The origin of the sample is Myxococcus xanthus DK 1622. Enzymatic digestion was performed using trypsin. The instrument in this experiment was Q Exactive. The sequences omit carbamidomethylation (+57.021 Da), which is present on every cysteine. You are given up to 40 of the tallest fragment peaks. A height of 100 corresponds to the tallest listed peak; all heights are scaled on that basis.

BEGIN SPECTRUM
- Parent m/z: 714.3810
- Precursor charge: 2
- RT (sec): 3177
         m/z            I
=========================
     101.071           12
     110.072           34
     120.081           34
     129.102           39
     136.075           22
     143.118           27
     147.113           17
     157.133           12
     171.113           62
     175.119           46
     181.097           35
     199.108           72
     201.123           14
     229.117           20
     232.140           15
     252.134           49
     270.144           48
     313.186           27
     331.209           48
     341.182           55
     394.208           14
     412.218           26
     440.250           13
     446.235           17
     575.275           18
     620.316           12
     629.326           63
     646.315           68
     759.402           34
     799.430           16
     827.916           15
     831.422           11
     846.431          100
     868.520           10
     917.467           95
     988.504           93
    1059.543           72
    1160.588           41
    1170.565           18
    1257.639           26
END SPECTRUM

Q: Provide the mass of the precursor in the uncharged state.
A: The neutral mass is 1426.747 Da, from (m/z − 1.00728) × 2.

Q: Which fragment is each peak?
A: 175.119 is y1; 232.140 is y2; 331.209 is y3; 446.235 is y4; 575.275 is y5; 646.315 is y6; 759.402 is y7; 846.431 is y8; 917.467 is y9; 988.504 is y10; 1059.543 is y11; 1160.588 is y12; 1257.639 is y13; 629.326 is y13(2+); 171.113 is b2; 440.250 is b5; 620.316 is y13-18(2+); 143.118 is a2; 181.097 is PT-18 internal; 199.108 is PT internal; 201.123 is SL internal; 252.134 is APT-18 internal; 270.144 is APT internal; 341.182 is APTA internal; 412.218 is PTAAA internal

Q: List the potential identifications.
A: VAPTAAASLAEDVGR
Estimated probability: 0.99

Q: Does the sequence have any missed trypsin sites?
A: No site was missed.

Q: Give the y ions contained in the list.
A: y1, y2, y3, y4, y5, y6, y7, y8, y9, y10, y11, y12 and y13.

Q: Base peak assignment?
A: m/z 846.431 is assigned as y8, that is, the last 8 residues (SLAEDVGR), charge 1+.

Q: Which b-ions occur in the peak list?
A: b2 and b5.